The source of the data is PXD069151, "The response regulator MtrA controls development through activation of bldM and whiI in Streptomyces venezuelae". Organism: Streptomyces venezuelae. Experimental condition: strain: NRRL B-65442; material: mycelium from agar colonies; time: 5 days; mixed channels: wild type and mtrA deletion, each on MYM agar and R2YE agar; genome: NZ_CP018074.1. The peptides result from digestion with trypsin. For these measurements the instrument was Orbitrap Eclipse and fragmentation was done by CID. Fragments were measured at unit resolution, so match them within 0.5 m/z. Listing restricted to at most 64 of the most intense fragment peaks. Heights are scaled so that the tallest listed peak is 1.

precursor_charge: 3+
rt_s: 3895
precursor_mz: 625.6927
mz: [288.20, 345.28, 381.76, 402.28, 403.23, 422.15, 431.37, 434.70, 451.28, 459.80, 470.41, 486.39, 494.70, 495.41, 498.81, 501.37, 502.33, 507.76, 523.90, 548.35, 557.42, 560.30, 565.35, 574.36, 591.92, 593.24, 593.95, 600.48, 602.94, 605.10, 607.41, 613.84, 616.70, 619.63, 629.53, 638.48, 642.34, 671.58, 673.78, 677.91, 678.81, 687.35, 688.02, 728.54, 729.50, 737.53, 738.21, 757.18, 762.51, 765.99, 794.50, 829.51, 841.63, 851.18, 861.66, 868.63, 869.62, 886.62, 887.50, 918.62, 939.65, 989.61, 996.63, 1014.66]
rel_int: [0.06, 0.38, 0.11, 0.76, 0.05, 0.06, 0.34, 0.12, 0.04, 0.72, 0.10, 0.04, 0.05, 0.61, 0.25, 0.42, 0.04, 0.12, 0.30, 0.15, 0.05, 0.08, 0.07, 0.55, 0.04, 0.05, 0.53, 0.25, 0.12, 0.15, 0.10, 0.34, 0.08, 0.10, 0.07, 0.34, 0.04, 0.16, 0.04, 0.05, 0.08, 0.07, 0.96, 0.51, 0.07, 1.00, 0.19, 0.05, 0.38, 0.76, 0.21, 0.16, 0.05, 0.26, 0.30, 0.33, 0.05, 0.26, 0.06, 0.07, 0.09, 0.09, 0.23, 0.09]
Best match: (tmtpro)-VETGAVGAGTGAVVGGLR [99%]
Modified residues: a TMTpro tag on the N-terminus | Monoisotopic mass: 1874.0546 Da | Precursor mass error: +0.9 ppm | Intensity explained: 73% | Bond coverage: 13 of 17 | Species: Streptomyces venezuelae | Precursor neutral mass: 1874.056 Da | Order not fixed by the main ion series: V1-A5
Explained peaks: 288.20: y2 | 345.28: y3 | 381.76: b5^2+ | 402.28: y4 | 403.23: y4 M+1 | 470.41: y11-H2O^2+ | 498.81: y12-H2O^2+ | 501.37: y5 | 502.33: y5 M+1 | 507.76: y12^2+ | 523.90: b9^2+ | 548.35: y13-H2O^2+ | 557.42: y13^2+ | 565.35: b10-H2O^2+ | 574.36: b10^2+ | 593.95: b11-H2O^2+ | 600.48: y6 | 602.94: b11^2+ | 629.53: b12-H2O^2+ | 638.48: b12^2+ | 671.58: y7 | 688.02: b13^2+ | 728.54: y8 | 729.50: y8 M+1 | 737.53: b14^2+ | 757.18: b15-H2O^2+ | 762.51: b5 | 765.99: b15^2+ | 794.50: b16^2+ | 829.51: y9 | 851.18: b17^2+ | 861.66: b6 | 886.62: y10 | 887.50: y10 M+1 | 918.62: b7 | 939.65: y11-H2O | 989.61: b8 | 996.63: y12-H2O | 1014.66: y12